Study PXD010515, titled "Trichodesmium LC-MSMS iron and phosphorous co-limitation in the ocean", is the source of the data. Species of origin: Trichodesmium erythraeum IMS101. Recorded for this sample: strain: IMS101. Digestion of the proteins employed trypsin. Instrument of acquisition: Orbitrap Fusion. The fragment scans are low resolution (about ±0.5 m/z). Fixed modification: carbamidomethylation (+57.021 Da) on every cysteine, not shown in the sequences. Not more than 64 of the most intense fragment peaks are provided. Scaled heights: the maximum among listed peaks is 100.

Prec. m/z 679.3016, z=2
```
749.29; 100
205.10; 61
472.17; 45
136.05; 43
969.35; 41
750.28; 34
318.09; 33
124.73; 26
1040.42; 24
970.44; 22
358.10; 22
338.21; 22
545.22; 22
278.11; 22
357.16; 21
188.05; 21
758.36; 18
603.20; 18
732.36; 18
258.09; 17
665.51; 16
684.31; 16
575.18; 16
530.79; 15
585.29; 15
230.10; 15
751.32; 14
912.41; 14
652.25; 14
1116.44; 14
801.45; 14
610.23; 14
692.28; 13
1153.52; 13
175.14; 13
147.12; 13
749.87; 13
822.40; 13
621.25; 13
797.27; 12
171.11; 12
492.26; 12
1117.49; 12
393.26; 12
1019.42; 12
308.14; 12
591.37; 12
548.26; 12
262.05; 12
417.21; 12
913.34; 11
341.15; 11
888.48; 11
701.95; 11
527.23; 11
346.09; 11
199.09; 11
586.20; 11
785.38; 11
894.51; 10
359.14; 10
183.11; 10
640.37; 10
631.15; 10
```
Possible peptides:
* GM[+15.9949]LAGYPCVDMK [very high, 99%]
Mods: oxidation on M2; Backbone bonds with an ion: 10 of 11; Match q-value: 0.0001; Protein match: Elongation factor G 2 (fusA2, Q10W80); Protein positions: 550-561; Taxon: Trichodesmium erythraeum; Precursor neutral mass: 1356.589 Da; Residues the ladder does not order: G1-M2
Annotation: 136.05 is Y immonium; 147.12 is y1; 205.10 is b2; 278.11 is y2; 318.09 is b3; 393.26 is y3; 492.26 is y4; 652.25 is y5; 749.29 is y6; 912.41 is y7; 969.35 is y8; 970.44 is y8+i; 1040.42 is y9; 1153.52 is y10